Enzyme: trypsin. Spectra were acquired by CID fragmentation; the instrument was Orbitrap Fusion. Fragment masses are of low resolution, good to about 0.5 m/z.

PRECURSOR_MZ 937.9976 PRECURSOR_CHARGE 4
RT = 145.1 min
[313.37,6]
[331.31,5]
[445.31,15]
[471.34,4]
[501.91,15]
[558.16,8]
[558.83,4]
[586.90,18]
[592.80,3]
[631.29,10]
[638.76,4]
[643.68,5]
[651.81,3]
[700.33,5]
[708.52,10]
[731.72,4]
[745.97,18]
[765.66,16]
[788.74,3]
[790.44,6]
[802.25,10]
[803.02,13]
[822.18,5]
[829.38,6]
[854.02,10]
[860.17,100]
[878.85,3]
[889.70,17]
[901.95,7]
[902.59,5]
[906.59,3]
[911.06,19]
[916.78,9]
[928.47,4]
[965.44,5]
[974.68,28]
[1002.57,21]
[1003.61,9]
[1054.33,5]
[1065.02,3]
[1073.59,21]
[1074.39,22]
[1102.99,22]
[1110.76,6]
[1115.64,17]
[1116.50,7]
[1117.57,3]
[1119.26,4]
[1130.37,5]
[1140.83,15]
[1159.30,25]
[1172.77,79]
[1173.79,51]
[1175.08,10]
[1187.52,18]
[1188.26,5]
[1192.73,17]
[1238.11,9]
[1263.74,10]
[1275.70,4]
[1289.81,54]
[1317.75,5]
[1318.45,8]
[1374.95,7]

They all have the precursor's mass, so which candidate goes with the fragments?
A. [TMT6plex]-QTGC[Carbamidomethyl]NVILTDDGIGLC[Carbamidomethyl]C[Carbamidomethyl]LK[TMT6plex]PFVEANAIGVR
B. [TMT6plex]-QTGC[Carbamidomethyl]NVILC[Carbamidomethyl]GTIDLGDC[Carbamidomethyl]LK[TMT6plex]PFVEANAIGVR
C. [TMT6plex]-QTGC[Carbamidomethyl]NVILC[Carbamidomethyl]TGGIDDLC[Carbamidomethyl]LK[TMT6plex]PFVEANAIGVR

The answer is [TMT6plex]-QTGC[Carbamidomethyl]NVILC[Carbamidomethyl]TGGIDDLC[Carbamidomethyl]LK[TMT6plex]PFVEANAIGVR, option C. Matches among the b and y ions: 16 for A, 18 for B and 21 for C.

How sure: 99%
Interpreted peaks:
ion	m/z
y3	331.31
y7	700.33
y8	829.38
y9	928.47
y11	1172.77
y11²⁺	586.90
y12²⁺	765.66
y13²⁺	822.18
y17²⁺	1073.59
y18²⁺	1130.37
y20²⁺	1187.52
y21²⁺	1238.11
y22²⁺	1317.75
y23³⁺	916.78
b5	790.44
b6	889.70
b6²⁺	445.31
b7	1002.57
b7²⁺	501.91
b8	1115.64
b9	1275.70
b12²⁺	745.97
b14²⁺	860.17
b17²⁺	1054.33
b18²⁺	1110.76
b7 iso1	1003.61
b8 iso1	1116.50
y11 iso1	1173.79